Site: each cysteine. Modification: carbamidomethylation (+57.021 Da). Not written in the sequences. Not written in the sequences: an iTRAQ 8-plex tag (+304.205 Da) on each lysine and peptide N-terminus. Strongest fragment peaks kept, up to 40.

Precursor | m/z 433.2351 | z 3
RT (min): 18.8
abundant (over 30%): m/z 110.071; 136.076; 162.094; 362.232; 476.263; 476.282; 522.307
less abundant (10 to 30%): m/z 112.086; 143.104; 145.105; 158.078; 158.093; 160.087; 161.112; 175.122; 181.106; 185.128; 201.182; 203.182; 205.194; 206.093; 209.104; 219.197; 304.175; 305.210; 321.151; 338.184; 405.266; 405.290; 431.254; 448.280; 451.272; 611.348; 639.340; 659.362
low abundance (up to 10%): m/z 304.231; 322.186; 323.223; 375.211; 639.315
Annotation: 110.071 imm H, 112.086 imm R-NH3, 136.076 imm Y, 158.093 y1-NH3, 175.122 y1, 185.128 internal-AL, 209.104 internal-HA, 321.151 y2-NH3, 338.184 y2, 362.232 b1, 448.280 a2, 451.272 y3, 476.282 b2, 522.307 y4, 611.348 a3, 639.340 b3, 659.362 y5
Call: GNYHALYR
Est. probability: 0.99
Molecular formula: C52[13C]7H88N17[15N]O15
Monoisotopic mass: 1296.6882 Da
Intensity explained: 64%
Backbone bonds with an ion: 7 of 7
Precursor neutral mass: 1296.683 Da
Stretches of unproven order: none

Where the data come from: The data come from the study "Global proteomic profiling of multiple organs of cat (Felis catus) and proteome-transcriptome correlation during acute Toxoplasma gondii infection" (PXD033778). Taxonomy: Felis catus. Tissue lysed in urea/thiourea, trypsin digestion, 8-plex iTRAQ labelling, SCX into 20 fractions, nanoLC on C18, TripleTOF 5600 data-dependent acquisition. Experimental condition: time: 7 days post-infection. For digestion, trypsin was used. Source instrument: TripleTOF 5600.